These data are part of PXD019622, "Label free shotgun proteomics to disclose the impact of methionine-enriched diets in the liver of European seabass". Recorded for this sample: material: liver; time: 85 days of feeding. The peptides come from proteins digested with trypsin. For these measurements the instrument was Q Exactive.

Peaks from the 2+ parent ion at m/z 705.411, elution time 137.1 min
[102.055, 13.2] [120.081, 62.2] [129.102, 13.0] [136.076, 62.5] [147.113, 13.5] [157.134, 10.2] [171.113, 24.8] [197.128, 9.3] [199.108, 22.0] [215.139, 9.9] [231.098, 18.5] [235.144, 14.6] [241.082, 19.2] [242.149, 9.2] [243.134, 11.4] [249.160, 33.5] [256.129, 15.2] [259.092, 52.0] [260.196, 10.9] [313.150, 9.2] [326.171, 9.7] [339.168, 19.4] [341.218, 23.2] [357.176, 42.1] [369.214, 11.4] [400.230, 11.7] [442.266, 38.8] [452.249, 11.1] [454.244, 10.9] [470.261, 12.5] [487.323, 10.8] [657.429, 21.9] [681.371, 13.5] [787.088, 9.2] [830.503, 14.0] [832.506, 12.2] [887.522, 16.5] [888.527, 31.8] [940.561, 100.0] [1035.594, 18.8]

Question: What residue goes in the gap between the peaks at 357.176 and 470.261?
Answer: They sit 113.085 apart, and that matches leucine or isoleucine (L/I) (residue mass 113.084).

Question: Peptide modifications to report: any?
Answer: No modifications to list.

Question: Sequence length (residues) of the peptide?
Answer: The peptide is 13 residues long.

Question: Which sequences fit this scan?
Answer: {"TPTGIPWGLLNLK": "99%"}

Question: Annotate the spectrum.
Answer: 147.113 y1 | 260.196 y2 | 487.323 y4 | 657.429 y6 | 940.561 y8 | 199.108 b2 | 357.176 b4 | 470.261 b5 | 129.102 y1-H2O | 339.168 b4-H2O | 452.249 b5-H2O | 171.113 a2 | 442.266 a5 | 256.129 int. PTG | 341.218 int. LLN | 369.214 int. PTGI | 454.244 int. GIPW | 681.371 int. PWGLLN

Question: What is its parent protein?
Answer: alpha-1,2-Mannosidase (man1a1, A0A8C4EBJ8), residues 340 to 352.

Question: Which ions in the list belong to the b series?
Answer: b2, b4 and b5.